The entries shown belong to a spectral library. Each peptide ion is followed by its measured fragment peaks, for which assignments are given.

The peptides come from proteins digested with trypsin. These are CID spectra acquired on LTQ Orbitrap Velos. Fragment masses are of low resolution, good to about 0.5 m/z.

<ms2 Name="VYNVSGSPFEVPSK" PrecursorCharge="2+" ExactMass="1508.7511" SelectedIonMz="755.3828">
<moz>331.2 377.2 430.2 448.3 470.2 471.2 476.3 488.3 489.2 572.3 589.3 590.3 624.3 655.4 662.3 663.7 664.6 673.0 674.1 677.5 684.6 688.7 689.5 690.5 698.4 700.5 702.6 704.9 706.1 707.4 711.6 714.5 715.4 717.5 718.4 719.7 720.5 722.6 723.9 726.1 728.3 803.6 829.3 889.6 890.5 911.6 934.8 939.8 943.6 944.5 945.5 947.5 954.8 1016.8 1017.7 1018.9 1034.5 1062.5 1080.5 1133.6 1161.6 1162.6 1179.6 1247.7</moz>
<intensity>45 13 15 11 17 18 13 12 10 16 15 15 12 13 12 11 23 13 37 11 11 23 14 10 11 10 10 16 10 16 11 18 11 13 14 23 13 20 18 12 24 41 10 18 25 12 10 11 16 13 12 60 17 21 16 19 100 13 16 16 20 14 70 15</intensity>
<ion>"y3" "b3" "y4" "a4" "" "" "b4" "" "" "" "" "" "y12(2+)" "" "" "" "" "" "" "" "" "" "" "" "" "" "" "" "" "b7" "" "" "" "" "" "" "" "" "" "" "" "y7" "" "" "y8" "" "" "" "" "" "" "y9" "" "" "" "" "y10" "b10-H2O" "b10" "y11" "b11-H2O" "b11-H2O isotope" "b11" "y12"</ion>
</ms2>
Confidence: 99%

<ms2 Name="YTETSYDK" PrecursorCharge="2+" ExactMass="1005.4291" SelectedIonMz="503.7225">
<moz>192.0 237.0 247.1 265.0 272.1 281.0 341.0 368.6 376.3 377.2 387.7 394.4 400.3 412.7 415.1 418.9 425.2 429.3 435.4 437.5 440.1 443.1 446.4 450.0 452.9 455.0 457.1 459.3 461.7 462.6 463.5 467.0 468.2 469.4 470.5 471.2 472.0 473.0 474.5 475.6 476.5 477.4 478.4 512.3 528.4 599.1 602.2 613.3 615.6 617.6 624.0 630.3 631.5 641.4 663.5 698.0 724.4 735.4 742.3 743.3 843.4 844.4 853.4 860.4</moz>
<intensity>20 17 5 22 8 22 11 5 8 50 9 6 6 8 13 6 7 6 5 6 5 6 6 5 5 6 5 7 5 6 6 5 11 6 9 10 9 11 7 6 15 11 5 11 5 6 5 28 7 5 6 6 6 5 5 5 11 11 100 24 16 6 13 6</intensity>
<ion>"" "a2" "b2-H2O" "b2" "" "" "" "" "" "" "" "" "" "" "" "" "y3" "" "" "" "" "" "" "" "" "" "" "" "" "" "" "" "" "" "" "" "" "" "" "" "" "" "" "y4" "" "" "" "y5" "" "" "" "" "" "" "" "" "y6-H2O" "" "y6" "y6 isotope" "y7" "y7 isotope" "" "b7"</ion>
</ms2>
Confidence: 99%